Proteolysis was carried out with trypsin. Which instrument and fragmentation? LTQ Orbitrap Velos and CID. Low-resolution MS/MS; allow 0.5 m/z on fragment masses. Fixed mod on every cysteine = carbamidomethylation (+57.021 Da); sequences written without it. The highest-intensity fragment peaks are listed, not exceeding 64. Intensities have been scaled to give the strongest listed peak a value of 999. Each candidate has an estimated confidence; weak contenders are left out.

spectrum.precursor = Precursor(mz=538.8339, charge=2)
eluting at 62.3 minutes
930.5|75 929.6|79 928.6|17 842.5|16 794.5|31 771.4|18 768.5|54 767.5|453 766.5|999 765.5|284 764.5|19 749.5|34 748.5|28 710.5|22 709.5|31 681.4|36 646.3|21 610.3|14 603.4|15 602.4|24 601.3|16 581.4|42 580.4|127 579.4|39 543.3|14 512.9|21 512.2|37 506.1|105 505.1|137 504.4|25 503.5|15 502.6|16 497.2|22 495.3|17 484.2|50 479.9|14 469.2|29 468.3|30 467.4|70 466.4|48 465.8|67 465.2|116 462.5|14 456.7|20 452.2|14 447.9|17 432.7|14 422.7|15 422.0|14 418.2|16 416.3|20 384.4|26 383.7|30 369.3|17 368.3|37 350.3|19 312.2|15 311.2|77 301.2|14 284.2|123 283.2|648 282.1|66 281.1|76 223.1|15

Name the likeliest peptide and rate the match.
FYGELALK[Label:2H(4)]K[Label:2H(4)] (99%)

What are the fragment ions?
467.4,y4
580.4,y5 +L
709.5,y6 +E
766.5,y7 +G
929.6,y8 +Y
465.2,y8^2+
311.2,b2 +FY
497.2,b4 +GE
681.4,b6 +LA
794.5,b7 +L
748.5,y7-18
749.5,y7-17
283.2,a2 or y2
468.3,y4 M+1
581.4,y5 M+1
767.5,y7 M+1